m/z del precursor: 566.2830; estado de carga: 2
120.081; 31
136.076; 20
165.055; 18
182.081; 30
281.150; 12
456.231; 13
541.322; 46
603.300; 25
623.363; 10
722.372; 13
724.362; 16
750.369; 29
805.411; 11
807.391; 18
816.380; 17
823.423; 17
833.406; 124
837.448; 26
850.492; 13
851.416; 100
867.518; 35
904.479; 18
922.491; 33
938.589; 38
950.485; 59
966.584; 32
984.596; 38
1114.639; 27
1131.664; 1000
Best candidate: NRGQFFTVY
Match confidence: almost certain, 99%
Alternative assignments: -
Chemical formula: C53H74N14O14 | Calculated mass: 1130.5509 Da | Matched intensity: 27% | Cleavages seen: 5 of 8 | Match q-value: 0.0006 | Protein match: Protein strawberry notch homolog 2 (SBNO2, Q9Y2G9) | Location: 1086-1094 | Taxon: Homo sapiens | Observed mass: 1130.551 Da
Fragment annotation:
120.081; 31 = imm F
136.076; 20 = imm Y
165.055; 18 = n/a
182.081; 30 = y1+
281.150; 12 = y2+
456.231; 13 = b4+
541.322; 46 = n/a
603.300; 25 = b5+
623.363; 10 = n/a
722.372; 13 = a6+
724.362; 16 = n/a
750.369; 29 = b6+
805.411; 11 = n/a
807.391; 18 = n/a
816.380; 17 = n/a
823.423; 17 = a7+
833.406; 124 = b7-H2O+
837.448; 26 = n/a
850.492; 13 = n/a
851.416; 100 = b7+
867.518; 35 = n/a
904.479; 18 = n/a
922.491; 33 = a8+
938.589; 38 = n/a
950.485; 59 = b8+
966.584; 32 = n/a
984.596; 38 = n/a
1114.639; 27 = n/a
1131.664; 1000 = n/a

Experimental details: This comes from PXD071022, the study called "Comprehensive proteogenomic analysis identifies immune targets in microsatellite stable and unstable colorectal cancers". Derived from Homo sapiens. There was no protease digestion in this experiment. Instrument used: Orbitrap Ascend.